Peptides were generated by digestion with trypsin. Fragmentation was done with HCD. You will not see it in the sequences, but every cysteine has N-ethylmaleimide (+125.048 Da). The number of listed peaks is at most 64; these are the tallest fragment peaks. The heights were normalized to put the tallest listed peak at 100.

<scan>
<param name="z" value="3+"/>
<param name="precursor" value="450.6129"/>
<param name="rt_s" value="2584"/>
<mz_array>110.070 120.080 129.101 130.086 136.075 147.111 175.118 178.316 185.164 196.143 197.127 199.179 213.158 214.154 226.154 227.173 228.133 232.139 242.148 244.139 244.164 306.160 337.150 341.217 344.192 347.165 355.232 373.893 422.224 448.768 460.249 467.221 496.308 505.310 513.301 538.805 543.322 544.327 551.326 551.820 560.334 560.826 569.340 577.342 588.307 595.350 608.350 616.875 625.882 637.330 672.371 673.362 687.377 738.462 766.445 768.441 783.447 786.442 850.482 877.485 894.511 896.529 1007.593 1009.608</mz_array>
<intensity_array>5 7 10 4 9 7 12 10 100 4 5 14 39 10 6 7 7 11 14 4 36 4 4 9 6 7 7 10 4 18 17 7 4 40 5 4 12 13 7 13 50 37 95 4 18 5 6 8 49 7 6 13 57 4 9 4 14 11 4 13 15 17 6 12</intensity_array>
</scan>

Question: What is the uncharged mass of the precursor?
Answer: From (m/z − 1.00728) × 3 we get 1348.817 Da.

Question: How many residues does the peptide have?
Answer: Peptide length = 12 residues.

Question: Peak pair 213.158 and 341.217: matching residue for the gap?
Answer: The step is 128.059; glutamine (Q) has residue mass 128.059 and matches it.

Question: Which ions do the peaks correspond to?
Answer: 147.111: y1 +K; 244.164: y2 +P; 513.301: y5 +PAT; 783.447: y7 +NR; 896.529: y8 +I; 448.768: y8²⁺; 1009.608: y9 +L; 505.310: y9²⁺; 569.340: y10²⁺ +Q; 625.882: y11²⁺ +L; 213.158: b2 +VL; 341.217: b3 +Q; 129.101: y1-H2O; 130.086: y1-NH3; 226.154: y2-H2O; 496.308: y9-H2O²⁺; 560.334: y10-H2O²⁺; 560.826: y10-NH3²⁺; 616.875: y11-H2O²⁺; 185.164: a2; 199.179: int. LI-CO; 214.154: int. LQ-CO; 227.173: int. LI; 228.133: int. IN; 242.148: int. LQ; 355.232: int. LQL

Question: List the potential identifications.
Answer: VLQLINRPATPK (confidence 99%)

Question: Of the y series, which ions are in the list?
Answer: y1, y2, y5, y7, y8, y9, y10 and y11.